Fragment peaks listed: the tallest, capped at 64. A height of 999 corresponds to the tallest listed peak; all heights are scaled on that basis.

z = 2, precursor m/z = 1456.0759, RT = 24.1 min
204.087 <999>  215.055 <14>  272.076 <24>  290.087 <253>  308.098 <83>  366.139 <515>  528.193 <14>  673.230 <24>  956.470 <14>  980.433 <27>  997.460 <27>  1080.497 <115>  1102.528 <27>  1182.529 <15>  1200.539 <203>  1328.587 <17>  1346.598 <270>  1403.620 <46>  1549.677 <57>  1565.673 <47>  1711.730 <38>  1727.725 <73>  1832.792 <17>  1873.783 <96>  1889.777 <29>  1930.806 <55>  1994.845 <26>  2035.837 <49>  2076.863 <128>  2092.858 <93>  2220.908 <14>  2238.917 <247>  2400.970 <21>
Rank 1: no confident match
Neutral mass: 2910.137 Da

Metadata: Enzymatic digestion was performed using trypsin. Spectra were acquired by CID fragmentation; the instrument was Q Exactive HF.